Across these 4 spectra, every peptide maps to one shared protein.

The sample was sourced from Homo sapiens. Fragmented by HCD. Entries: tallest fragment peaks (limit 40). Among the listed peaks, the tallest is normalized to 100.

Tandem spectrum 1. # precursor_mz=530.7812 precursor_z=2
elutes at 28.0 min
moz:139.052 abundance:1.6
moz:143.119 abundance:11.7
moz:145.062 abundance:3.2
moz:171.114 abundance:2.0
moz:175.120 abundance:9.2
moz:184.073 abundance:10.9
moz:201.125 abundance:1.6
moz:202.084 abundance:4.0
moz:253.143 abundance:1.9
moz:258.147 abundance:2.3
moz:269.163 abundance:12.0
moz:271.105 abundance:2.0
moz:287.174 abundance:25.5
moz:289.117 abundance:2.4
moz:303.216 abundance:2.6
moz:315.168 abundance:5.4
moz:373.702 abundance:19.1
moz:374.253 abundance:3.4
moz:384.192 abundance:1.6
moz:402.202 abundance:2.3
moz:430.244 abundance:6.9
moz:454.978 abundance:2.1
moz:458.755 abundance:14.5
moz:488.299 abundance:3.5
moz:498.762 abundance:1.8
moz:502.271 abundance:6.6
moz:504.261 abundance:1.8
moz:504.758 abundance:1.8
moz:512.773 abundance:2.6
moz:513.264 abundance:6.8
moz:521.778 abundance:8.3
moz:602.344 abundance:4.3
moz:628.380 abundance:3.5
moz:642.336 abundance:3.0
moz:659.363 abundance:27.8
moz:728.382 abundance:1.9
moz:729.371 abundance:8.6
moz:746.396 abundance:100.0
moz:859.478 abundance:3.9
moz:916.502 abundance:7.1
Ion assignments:
mz,ion
143.12,int. GI-CO
145.06,b2
171.11,int. GI
175.12,y1
184.07,b3-H2O
201.13,int. IS
202.08,b3
258.15,int. SGI
287.17,a4
303.22,y2
315.17,b4
373.70,y7(2+)
374.25,y3
384.19,b5-H2O
402.20,b5
430.24,y8(2+)
458.76,y9(2+)
488.30,y4
502.27,y10(2+)
521.78,precursor-H2O(2+)
602.34,y5
642.34,y6-NH3
659.36,y6
728.38,y7-H2O
729.37,y7-NH3
746.40,y7
859.48,y8
916.50,y9
Interpretation: GSGISGNNAKR [0.99]

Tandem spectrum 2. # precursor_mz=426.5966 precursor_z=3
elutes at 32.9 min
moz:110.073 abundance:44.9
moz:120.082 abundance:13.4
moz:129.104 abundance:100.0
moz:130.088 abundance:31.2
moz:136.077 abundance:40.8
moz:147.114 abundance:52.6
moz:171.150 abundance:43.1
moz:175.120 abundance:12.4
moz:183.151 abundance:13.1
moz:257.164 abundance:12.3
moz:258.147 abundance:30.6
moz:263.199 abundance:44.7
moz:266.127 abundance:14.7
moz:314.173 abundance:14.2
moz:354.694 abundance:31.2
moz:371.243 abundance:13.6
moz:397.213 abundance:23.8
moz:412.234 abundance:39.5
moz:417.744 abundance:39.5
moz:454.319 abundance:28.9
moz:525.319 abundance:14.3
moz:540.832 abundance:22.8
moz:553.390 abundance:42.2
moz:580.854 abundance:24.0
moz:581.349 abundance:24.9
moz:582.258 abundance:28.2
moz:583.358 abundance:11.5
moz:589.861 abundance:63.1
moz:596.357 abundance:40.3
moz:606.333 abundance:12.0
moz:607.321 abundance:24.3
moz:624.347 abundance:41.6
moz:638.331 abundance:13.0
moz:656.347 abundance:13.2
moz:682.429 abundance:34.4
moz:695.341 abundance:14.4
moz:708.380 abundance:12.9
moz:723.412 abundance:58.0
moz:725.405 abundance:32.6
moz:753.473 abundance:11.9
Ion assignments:
mz,ion
110.07,immonium H
129.10,y1-H2O
130.09,y1-NH3
147.11,y1
171.15,a2
257.16,y2-H2O
258.15,y2-NH3
266.13,int. HQ
314.17,int. EAL
354.69,y6-NH3(2+)
412.23,y3
454.32,b4
525.32,y4
553.39,b5
580.85,y10-H2O(2+)
581.35,y10-NH3(2+)
589.86,y10(2+)
596.36,y5
682.43,b6
708.38,y6-NH3
725.41,y6
753.47,b7
Interpretation: VVRVVEALHQK [0.99]

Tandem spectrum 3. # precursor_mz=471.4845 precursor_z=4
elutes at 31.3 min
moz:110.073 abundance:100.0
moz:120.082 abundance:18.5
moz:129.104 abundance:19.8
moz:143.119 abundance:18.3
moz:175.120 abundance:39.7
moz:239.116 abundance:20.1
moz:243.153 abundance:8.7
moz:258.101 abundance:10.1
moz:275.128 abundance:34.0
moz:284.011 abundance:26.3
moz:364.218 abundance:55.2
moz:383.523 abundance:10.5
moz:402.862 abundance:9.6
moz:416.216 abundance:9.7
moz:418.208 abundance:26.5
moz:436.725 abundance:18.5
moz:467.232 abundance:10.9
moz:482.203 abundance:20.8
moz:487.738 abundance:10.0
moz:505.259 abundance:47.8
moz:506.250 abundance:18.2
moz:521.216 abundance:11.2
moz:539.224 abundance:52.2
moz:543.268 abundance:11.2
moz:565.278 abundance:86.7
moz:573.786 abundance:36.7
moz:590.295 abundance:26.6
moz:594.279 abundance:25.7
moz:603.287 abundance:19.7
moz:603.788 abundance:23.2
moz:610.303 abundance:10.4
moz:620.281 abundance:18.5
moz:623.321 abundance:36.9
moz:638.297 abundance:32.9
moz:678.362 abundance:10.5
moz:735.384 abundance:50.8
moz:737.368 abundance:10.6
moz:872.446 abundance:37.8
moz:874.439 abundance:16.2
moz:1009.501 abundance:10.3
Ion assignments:
mz,ion
110.07,immonium H
120.08,immonium F
175.12,y1
239.12,b2
275.13,int. HH
383.52,b10(3+)
418.21,y3
436.73,y7(2+)
467.23,precursor-NH3(4+)
482.20,b4
505.26,y8(2+)
506.25,b9(2+)
521.22,b5-H2O
539.22,b5
565.28,y4
573.79,y9(2+)
594.28,b11-H2O(2+)
603.29,b11(2+)
603.79,b11(2+)+i
610.30,a6
620.28,b6-H2O
623.32,y10(2+)
638.30,b6
678.36,y5
735.38,y6
737.37,b7
872.45,y7
1009.50,y8
Interpretation: HTQDGVVHHHGLFQDR [0.99]

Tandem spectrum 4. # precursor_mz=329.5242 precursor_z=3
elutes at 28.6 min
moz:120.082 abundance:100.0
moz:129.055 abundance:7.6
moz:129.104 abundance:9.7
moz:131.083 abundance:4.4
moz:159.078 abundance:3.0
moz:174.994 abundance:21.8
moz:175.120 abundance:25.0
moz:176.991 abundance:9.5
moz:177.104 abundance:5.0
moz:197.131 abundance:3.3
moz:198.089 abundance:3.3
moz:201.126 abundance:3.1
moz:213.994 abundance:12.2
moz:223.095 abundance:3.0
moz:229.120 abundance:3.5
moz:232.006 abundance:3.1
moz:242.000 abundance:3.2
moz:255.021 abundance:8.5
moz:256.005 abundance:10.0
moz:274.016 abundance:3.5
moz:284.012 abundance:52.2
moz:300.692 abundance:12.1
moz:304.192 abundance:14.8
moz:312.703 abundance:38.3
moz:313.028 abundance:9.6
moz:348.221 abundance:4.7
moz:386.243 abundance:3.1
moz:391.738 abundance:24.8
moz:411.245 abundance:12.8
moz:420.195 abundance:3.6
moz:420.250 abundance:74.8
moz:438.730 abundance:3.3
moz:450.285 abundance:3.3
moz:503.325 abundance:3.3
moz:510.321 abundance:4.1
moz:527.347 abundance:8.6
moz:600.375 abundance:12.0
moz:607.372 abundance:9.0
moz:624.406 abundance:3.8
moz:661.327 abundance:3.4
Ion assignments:
mz,ion
120.08,immonium F
131.08,int. SA-CO
159.08,int. SA
175.12,y1
177.10,a2
197.13,int. PV
304.19,y5-NH3(2+)
312.70,y5(2+)
348.22,y6(2+)
391.74,y7(2+)
411.25,y8-H2O(2+)
420.25,y8(2+)
450.29,int. PPVR
510.32,y4-NH3
527.35,y4
607.37,y5-NH3
Interpretation: FGSAPPVRR [0.99]

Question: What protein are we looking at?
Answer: Serine/threonine-protein kinase 40 (STK40, Q8N2I9).

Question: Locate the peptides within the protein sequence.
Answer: GSGISGNNAKR (21-31), HTQDGVVHHHGLFQDR (101-116), VVRVVEALHQK (181-191), FGSAPPVRR (404-412).

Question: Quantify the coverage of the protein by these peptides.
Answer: The peptides cover 47 of the 435 residues, i.e. 11%.